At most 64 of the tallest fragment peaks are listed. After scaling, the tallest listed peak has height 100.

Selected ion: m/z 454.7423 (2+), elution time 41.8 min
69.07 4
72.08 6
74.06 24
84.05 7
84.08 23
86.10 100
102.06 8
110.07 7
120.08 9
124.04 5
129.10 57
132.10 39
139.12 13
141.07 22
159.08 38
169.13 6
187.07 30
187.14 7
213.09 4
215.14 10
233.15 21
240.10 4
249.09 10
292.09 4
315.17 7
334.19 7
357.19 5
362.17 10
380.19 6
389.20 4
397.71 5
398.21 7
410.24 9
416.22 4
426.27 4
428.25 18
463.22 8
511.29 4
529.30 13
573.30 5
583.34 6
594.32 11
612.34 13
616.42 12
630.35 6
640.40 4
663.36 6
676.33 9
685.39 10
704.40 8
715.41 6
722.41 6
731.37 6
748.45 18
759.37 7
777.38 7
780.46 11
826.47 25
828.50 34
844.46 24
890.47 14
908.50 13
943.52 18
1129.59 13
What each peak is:
ion	m/z
immonium T	74.06
immonium E-H2O	84.05
immonium K-NH3	84.08
immonium L/I	86.10
immonium E	102.06
y1	132.10
a2	159.08
b2	187.07
y2-H2O	215.14
y2	233.15
int. TM[Oxidation]	249.09
b3	315.17
y3-H2O	362.17
y3	380.19
b4-H2O	410.24
b4	428.25
y4-H2O	463.22
b5-H2O	511.29
b5	529.30
y5	594.32
b6-CH4SO	612.34
b6	676.33
y6-H2O	704.40
y6	722.41
b7-H2O	759.37
b7	777.38
Leading candidate: GEKITM[Oxidation]TI (prob. 99%)
Modified residues: oxidation on M6
Formula: C38H69N9O14S
Calculated mass: 907.4685 Da
Mass error: +1.7 ppm
Bond coverage: 6 of 7
Source protein: Syntenin-1 (SDCBP, O00560)
Location: 183-190
Organism: Homo sapiens
Order taken from the database: G1-E2

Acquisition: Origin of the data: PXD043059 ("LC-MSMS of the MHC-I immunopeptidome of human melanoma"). The origin of the sample is Homo sapiens. Conditions of this sample: extract: MHC class I immunoprecipitated peptides. Was there a digestion step? No, the peptides were measured without protease treatment. The instrument was orbitrap.